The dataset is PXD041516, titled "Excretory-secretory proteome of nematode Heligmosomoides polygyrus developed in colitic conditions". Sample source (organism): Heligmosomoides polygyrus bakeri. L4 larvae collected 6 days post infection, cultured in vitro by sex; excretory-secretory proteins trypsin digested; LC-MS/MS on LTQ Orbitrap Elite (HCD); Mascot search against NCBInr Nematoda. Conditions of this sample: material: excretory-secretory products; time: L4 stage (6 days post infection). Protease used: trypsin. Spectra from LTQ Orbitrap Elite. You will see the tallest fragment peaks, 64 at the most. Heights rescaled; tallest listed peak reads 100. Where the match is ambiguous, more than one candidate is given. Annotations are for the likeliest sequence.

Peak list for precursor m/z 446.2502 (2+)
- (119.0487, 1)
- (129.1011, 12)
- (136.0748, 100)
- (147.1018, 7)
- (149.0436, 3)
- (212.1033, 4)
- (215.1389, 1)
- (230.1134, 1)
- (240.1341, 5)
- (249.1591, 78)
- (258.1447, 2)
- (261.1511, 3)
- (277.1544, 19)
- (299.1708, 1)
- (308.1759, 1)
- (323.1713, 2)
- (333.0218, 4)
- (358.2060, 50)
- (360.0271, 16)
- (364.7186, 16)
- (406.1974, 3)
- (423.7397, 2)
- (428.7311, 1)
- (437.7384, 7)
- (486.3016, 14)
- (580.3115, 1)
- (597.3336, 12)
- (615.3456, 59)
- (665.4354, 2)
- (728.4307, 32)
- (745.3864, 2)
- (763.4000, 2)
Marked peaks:
129.10	y1-H2O
136.07	Imm-Y
212.10	int PN
240.13	int EK-H2O
249.16	a2
258.14	int EK
277.15	b2
299.17	y5-H2O 2+
308.18	y5 2+
358.21	y3
364.72	y6 2+
406.20	b3
437.74	parent-NH3 2+
486.30	y4
597.33	y5-H2O
615.35	y5
728.43	y6
745.39	b6
ID: YLEKPNK (near certain, 99%)
Mods: none; Monoisotopic mass: 890.4862 Da; Precursor mass error: -0.4 ppm; Matched intensity: 90%; Bonds covered: 5 of 6; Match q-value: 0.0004; Measured neutral mass: 890.486 Da